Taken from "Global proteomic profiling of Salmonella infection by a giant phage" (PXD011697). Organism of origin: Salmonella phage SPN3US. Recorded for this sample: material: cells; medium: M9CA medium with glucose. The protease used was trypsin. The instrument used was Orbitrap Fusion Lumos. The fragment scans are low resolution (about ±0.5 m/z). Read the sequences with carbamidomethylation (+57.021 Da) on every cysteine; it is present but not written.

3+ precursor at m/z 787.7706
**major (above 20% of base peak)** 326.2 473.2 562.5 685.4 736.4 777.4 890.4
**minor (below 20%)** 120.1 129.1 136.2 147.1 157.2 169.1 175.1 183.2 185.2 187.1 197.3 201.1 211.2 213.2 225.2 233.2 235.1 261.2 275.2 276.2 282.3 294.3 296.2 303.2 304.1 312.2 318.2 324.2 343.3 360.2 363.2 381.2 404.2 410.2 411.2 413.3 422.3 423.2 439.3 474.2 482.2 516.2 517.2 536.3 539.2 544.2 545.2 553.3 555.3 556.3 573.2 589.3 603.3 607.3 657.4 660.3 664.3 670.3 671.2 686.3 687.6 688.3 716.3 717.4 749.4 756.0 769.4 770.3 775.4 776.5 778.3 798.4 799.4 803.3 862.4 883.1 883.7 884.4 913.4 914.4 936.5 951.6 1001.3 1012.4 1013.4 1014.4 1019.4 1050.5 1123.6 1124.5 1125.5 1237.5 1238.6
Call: HGDLLAGLLPPVQNFEALLSTR
Probability correct: 0.99
Precursor error: +2.0 ppm; Share of listed intensity explained: 25%; Cleavages seen: 10 of 21; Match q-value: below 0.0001
Peak labels: imm(F) = 120.1, y1-18 = 157.2, y1 = 175.1, y3 = 363.2, b5 = 536.3, b6 = 607.3, y6 = 660.3, b7 = 664.3, y13(2+) = 736.4, a8 = 749.4, b8 = 777.4, b8 isotope = 778.3, b9 = 890.4, y17(2+) = 913.4, y8 = 936.5, y9 = 1050.5